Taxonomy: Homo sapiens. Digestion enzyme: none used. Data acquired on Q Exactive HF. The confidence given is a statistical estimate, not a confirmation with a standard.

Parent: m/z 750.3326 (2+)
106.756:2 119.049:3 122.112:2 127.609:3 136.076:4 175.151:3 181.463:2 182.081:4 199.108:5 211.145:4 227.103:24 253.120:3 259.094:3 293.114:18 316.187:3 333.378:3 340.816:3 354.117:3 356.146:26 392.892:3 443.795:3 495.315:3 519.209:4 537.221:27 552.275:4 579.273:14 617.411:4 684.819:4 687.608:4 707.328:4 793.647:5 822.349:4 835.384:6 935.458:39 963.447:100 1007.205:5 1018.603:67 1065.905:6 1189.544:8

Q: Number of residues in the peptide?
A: Its length is 11 residues.

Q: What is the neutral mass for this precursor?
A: Evaluating 2 × (m/z − 1.00728) gives 1498.651 Da.

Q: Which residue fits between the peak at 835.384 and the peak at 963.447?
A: They sit 128.063 apart, and that matches glutamine (Q) (residue mass 128.059).

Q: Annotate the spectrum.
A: {"136.076": "immonium Y", "182.081": "y1", "199.108": "PE-CO internal", "227.103": "PE internal", "259.094": "EE internal", "293.114": "y2-H2O", "356.146": "PEE internal", "519.209": "y4-H2O", "537.221": "y4", "579.273": "b4", "707.328": "b5", "835.384": "b6", "935.458": "a7", "963.447": "b7", "1189.544": "b9"}

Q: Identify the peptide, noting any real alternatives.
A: RQMYQQQPEEY (prob. 99%)

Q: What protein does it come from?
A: Transcription factor 20 (TCF20, Q9UGU0), residues 1087 to 1097.

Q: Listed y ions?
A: y1 and y4.

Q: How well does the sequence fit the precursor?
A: Calculation gives m/z 750.3328, hence an error of -0.3 ppm.